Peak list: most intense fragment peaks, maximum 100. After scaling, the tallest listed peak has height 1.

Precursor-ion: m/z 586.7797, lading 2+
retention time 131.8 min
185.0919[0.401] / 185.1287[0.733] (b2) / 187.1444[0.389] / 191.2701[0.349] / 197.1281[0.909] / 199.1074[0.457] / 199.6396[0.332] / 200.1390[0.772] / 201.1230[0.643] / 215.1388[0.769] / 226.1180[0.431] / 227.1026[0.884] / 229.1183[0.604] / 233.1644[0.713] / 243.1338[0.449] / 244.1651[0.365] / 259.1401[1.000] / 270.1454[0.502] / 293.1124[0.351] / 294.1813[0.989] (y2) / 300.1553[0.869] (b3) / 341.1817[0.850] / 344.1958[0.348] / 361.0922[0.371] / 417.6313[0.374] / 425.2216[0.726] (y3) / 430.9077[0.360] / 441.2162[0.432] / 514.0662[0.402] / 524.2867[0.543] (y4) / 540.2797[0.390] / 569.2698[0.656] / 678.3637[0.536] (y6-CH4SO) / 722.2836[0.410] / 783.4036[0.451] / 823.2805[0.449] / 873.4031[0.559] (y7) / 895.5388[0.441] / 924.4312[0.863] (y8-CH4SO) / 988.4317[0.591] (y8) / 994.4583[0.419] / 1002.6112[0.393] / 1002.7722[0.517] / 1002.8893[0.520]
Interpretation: ALDMM[Oxidation]AVMFK - leaning; or ALDM[Oxidation]MAVMFK - doubtful; or ALDMMAVM[Oxidation]FK - doubtful
Positional isomers that this scan does not fully resolve.
Organism: Chlorobaculum tepidum

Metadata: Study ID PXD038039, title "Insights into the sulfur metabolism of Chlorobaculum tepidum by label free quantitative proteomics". The sample material stems from Chlorobaculum tepidum TLS. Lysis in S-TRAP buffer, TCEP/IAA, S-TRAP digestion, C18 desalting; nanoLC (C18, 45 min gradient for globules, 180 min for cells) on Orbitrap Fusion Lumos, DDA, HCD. Experimental condition: material: whole cell lysate; time: 40 hours post incubation. The digest was prepared with trypsin. For these spectra the fragmentation method was HCD.